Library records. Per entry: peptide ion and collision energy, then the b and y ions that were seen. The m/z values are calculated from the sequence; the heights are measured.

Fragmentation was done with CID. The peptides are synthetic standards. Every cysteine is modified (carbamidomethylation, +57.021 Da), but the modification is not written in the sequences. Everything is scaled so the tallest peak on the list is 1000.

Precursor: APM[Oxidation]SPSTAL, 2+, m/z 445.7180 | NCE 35
759.334 : 1000 = b8,
688.297 : 157 = b7,
488.271 : 108 = y5,
132.102 : 96 = y1,
403.165 : 84 = b4,
203.139 : 72 = y2,
587.249 : 48 = b6,
304.187 : 24 = y3,
316.133 : 24 = b3,
575.304 : 24 = y6,
500.217 : 12 = b5

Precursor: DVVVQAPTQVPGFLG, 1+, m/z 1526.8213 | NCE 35
1037.563 : 1000 = b10,
1338.705 : 300 = b13,
1451.789 : 300 = b14,
915.493 : 230 = y9,
938.494 : 120 = b9,
986.531 : 110 = y10,
1114.589 : 70 = y11,
612.335 : 60 = b6,
490.266 : 40 = y5,
1213.658 : 40 = y12,
541.298 : 30 = b5,
810.436 : 30 = b8,
589.334 : 20 = y6,
1312.726 : 10 = y13

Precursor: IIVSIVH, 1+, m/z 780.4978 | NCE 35
526.360 : 1000 = b5,
413.276 : 688 = b4,
625.428 : 688 = b6,
255.145 : 354 = y2,
455.261 : 354 = y4,
554.330 : 354 = y5,
326.244 : 188 = b3,
368.229 : 167 = y3,
667.414 : 62 = y6,
227.175 : 42 = b2

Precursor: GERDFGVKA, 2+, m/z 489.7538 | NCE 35
761.358 : 1000 = b7,
458.199 : 350 = b4,
521.308 : 240 = y5,
218.150 : 150 = y2,
445.230 : 150 = b8++,
396.722 : 60 = y7++,
662.289 : 60 = b6,
605.268 : 30 = b5,
343.172 : 20 = b3,
374.240 : 20 = y4,
461.243 : 20 = y8++,
303.138 : 10 = b5++,
317.218 : 10 = y3